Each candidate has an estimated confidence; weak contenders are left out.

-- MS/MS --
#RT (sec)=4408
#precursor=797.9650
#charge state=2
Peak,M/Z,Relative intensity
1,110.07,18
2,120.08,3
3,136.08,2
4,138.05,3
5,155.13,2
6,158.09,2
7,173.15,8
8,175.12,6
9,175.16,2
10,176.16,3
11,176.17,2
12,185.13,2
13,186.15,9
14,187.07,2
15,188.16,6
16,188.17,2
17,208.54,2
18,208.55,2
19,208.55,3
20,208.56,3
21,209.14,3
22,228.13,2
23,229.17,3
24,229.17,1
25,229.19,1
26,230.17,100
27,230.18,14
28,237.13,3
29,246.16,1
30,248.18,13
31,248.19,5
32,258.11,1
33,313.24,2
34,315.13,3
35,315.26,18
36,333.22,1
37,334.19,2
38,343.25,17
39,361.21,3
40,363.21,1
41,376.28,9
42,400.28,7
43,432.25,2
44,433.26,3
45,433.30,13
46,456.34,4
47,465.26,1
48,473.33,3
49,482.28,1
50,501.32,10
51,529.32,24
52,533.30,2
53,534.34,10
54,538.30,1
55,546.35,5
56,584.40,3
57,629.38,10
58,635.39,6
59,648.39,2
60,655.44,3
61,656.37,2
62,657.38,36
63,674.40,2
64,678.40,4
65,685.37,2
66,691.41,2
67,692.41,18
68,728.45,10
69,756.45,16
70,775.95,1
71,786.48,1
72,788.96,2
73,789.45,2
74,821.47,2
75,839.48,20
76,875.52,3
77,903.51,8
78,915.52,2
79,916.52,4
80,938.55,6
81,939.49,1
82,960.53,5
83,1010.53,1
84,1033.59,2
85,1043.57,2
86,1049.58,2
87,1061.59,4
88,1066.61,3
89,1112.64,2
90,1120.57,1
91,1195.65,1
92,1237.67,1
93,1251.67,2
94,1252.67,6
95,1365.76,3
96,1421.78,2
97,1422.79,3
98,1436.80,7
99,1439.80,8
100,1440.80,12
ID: (tmt)-LGEQVFGTTGK(tmt)
Certainty: 0.99
Modified residues: a TMT 6/10/11-plex tag on the N-terminus and a TMT 6/10/11-plex tag on K11; Molecular formula: C66[13C]8H121N15[15N]2O21; Explained intensity: 63%; Bonds covered: 10 of 10; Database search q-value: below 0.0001; Observed mass: 1593.915 Da
Fragment ions: 230.17: tag ion, 657.38: b4, 529.32: b3, 839.48: y6, 692.41: y5, 315.26: a1, 343.25: b1, 756.45: b5, 433.30: y2, 534.34: y3, 501.32: a3, 629.38: a4, 728.45: a5, 376.28: y1, 903.51: b6, 400.28: b2, 938.55: y7, 1252.67: y10, 635.39: y4, 960.53: b7, 1061.59: b8, 315.13: int. GEQ, 1066.61: y8, 120.08: Imm-F, 875.52: a6, 1033.59: a8, 789.45: precursor-NH3++, 674.40: y5-H2O, 187.07: int. GE, 1049.58: y8-NH3, 1043.57: b8-H2O, 821.47: y6-H2O, 228.13: int. QV, 788.96: precursor-H2O++, 1195.65: y9, 258.11: int. EQ

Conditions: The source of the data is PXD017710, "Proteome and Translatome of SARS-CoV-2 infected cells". Taxonomy: Homo sapiens. Recorded for this sample: run type: fraction series; material: cells; fraction: 6. enzyme=trypsin. Spectra were recorded on Q Exactive HF using HCD fragmentation.